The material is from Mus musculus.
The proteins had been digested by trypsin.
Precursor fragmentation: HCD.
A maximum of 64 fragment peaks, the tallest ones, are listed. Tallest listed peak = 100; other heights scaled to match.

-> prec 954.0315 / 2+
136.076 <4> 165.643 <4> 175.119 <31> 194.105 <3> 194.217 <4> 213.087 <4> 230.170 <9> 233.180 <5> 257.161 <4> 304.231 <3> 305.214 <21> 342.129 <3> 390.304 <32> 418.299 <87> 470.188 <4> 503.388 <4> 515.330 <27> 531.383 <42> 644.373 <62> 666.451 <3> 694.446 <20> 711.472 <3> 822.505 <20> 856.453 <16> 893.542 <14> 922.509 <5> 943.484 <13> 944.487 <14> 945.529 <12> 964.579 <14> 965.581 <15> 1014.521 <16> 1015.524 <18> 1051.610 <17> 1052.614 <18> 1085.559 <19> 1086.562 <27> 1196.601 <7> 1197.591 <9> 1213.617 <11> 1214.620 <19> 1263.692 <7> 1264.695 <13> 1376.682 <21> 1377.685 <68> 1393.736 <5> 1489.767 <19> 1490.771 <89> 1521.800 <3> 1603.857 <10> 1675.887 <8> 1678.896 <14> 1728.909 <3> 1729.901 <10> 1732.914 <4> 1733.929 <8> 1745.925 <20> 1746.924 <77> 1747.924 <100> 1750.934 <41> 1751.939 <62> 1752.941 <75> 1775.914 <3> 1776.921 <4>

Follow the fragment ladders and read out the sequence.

The precursor at m/z 954.0315, charge 2+, has a neutral mass of 1906.048 Da.

y ions, from the C-terminus, starting at water plus a proton (19.018):
y1 175.119: +156.101 = R
y ion 515.330: +340.211 = a gap (residues unknown)
y ion 644.373: +129.043 = E
y ion 856.453: +212.080 = a gap that may be D + P (this step gives no order)
y ion 943.484: +87.031 = S
y ion 1014.521: +71.037 = A
y ion 1085.559: +71.038 = A
y ion 1213.617: +128.058 = Q
y ion 1376.682: +163.065 = Y
y ion 1489.767: +113.085 = L/I
End of the y ladder to MH+: 417.29 = L/I with the terminal +304.21

b ladder, read from the N-terminal end, beginning with a proton (1.007):
b1 418.299: +417.292 = L/I with the terminal +304.21
b2 531.383: +113.084 = L/I
b3 694.446: +163.063 = Y
b4 822.505: +128.059 = Q
b5 893.542: +71.037 = A
b6 964.579: +71.037 = A
b7 1051.610: +87.031 = S
b9 1263.692: +212.082 = a gap that may be D + P (this step gives no order)

Together the steps give [TMTpro]-LLYQAAS<212.082>E<340.211>R, with each open stretch written as its mass. L = Leu or Ile.

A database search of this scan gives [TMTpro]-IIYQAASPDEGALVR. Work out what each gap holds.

212.082: PD, 212.080 by calculation
340.211: GALV, 340.211 by calculation
Its calculated mass is 1906.048 Da, and the precursor gives 1906.048.

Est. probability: 0.99
Assigned peaks: [(175.119, "y1+"), (515.330, "y5+"), (644.373, "y6+"), (856.453, "y8+"), (943.484, "y9+"), (1014.521, "y10+"), (1085.559, "y11+"), (1213.617, "y12+"), (1376.682, "y13+"), (1489.767, "y14+"), (418.299, "b1+"), (531.383, "b2+"), (694.446, "b3+"), (822.505, "b4+"), (893.542, "b5+"), (964.579, "b6+"), (1051.610, "b7+"), (1263.692, "b9+"), (257.161, "y2-NH3+"), (1196.601, "y12-NH3+"), (390.304, "a1+"), (503.388, "a2+"), (666.451, "a3+"), (342.129, "int PDE"), (470.188, "int PDEGA"), (136.076, "imm. Y"), (305.214, "cleaved tag"), (944.487, "y9+ isotope"), (965.581, "b6+ isotope"), (1015.524, "y10+ isotope"), (1052.614, "b7+ isotope")]